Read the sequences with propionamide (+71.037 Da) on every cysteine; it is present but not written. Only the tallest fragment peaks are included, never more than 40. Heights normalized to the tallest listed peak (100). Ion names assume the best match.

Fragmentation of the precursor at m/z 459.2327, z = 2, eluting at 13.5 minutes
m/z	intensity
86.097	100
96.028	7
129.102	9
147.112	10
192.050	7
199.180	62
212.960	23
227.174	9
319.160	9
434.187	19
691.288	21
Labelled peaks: immonium L/I 86.097, y1-H2O 129.102, y1 147.112, a2 199.180, b2 227.174, y3 319.160, y4 434.187, y6 691.288
Likeliest peptide: IIEQDGDK (prob. 99%)
Mods: none; Calculated monoisotopic mass: 916.4502 Da; Precursor mass error: +0.7 ppm; Share of listed intensity explained: 87%; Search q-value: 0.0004; Protein match: RBP2 protein (RBP2, A7MBG1); Position in protein: 42-49; Species: Bos taurus; Precursor neutral mass: 916.451 Da; Order not fixed by the main ion series: E3-Q4, G6-D7

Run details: The specimen is from Bos taurus. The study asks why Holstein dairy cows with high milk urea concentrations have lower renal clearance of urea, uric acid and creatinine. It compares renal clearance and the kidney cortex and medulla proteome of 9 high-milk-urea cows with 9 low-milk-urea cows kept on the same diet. Experimental condition: strain: German Holstein; material: kidney cortex and medulla; medium: total mixed ration, 15% crude protein. Proteins were cut into peptides with trypsin. What were the spectra measured on? Q Exactive HF.